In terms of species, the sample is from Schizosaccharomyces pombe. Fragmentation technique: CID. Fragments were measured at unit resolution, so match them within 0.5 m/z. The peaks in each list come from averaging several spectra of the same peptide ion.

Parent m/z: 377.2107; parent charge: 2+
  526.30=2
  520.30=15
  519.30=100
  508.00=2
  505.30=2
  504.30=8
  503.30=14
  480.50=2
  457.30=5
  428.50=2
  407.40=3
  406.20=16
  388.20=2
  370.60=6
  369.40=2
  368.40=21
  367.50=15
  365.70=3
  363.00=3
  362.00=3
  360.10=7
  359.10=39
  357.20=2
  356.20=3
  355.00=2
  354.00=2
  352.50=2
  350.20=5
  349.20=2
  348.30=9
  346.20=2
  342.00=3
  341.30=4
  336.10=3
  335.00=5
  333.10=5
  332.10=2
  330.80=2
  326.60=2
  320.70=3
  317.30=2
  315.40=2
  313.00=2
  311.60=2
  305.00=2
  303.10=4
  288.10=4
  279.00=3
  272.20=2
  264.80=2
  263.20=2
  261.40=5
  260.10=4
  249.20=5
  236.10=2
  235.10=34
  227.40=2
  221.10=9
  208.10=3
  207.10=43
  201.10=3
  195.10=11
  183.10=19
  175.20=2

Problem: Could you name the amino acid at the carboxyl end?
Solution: K, that is, lysine.

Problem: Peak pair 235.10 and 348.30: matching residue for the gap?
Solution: Delta = 113.20; match: leucine or isoleucine (L/I) (residue mass 113.08).

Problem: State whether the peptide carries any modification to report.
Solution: Nope.

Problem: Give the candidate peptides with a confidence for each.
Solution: SFLATSK
Posterior probability: 0.85
Next best: none in contention

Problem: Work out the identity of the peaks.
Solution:
207.10: a2
235.10: b2
348.30: b3
368.40: p-H2O++
388.20: y4-H2O
406.20: y4
407.40: y4 13C
519.30: y5
520.30: b5

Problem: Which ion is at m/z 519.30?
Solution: The signal at m/z 519.30 is annotated y5: the last 5 residues (LATSK), charge 1+.